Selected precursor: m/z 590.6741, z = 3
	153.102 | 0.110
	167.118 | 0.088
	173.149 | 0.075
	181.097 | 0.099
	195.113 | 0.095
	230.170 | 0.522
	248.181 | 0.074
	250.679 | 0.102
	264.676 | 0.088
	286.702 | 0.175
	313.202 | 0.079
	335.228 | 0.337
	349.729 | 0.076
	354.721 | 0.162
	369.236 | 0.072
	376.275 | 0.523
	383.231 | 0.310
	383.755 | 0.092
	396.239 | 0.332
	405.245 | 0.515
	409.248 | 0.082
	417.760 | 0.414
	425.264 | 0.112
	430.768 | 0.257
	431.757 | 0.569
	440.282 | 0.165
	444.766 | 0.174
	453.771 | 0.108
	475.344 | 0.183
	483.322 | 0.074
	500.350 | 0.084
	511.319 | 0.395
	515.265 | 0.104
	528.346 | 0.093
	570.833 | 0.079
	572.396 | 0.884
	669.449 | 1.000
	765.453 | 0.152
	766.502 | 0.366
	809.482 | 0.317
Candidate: [TMT6plex]-RAAPT[Phospho]TPPPPVK[TMT6plex]
Est. probability: 0.80
Other possibilities: [TMT6plex]-RAAPTT[Phospho]PPPPVK[TMT6plex], 0.20
From protein: NCK-interacting protein with SH3 domain (NCKIPSD, Q9NZQ3); Residues: 176-187; Species: Homo sapiens; Neutral mass: 1769.000 Da
Labelled peaks (first sequence):
	153.102 | 0.110 = none
	167.118 | 0.088 = internal-PP-CO
	173.149 | 0.075 = none
	181.097 | 0.099 = none
	195.113 | 0.095 = internal-PP
	230.170 | 0.522 = tag ion
	248.181 | 0.074 = none
	250.679 | 0.102 = none
	264.676 | 0.088 = b3²⁺
	286.702 | 0.175 = y3²⁺
	313.202 | 0.079 = b4²⁺
	335.228 | 0.337 = y4²⁺
	349.729 | 0.076 = none
	354.721 | 0.162 = b5-H3PO4²⁺
	369.236 | 0.072 = none
	376.275 | 0.523 = y1
	383.231 | 0.310 = none
	383.755 | 0.092 = y5²⁺
	396.239 | 0.332 = none
	405.245 | 0.515 = b6-H3PO4²⁺
	409.248 | 0.082 = none
	417.760 | 0.414 = none
	425.264 | 0.112 = none
	430.768 | 0.257 = none
	431.757 | 0.569 = none
	440.282 | 0.165 = b2-NH3
	444.766 | 0.174 = none
	453.771 | 0.108 = b7-H3PO4²⁺
	475.344 | 0.183 = y2
	483.322 | 0.074 = none
	500.350 | 0.084 = a3
	511.319 | 0.395 = b3-NH3
	515.265 | 0.104 = none
	528.346 | 0.093 = b3
	570.833 | 0.079 = none
	572.396 | 0.884 = y3
	669.449 | 1.000 = y4
	765.453 | 0.152 = none
	766.502 | 0.366 = y5
	809.482 | 0.317 = b6-H3PO4

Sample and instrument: Biological source: Homo sapiens. Sample details: strain: HuCCT1; material: biliary tract cancer cells; extract: IMAC phosphopeptide enrichment. Digestion was done with trypsin. Mass spectrometer: Q Exactive.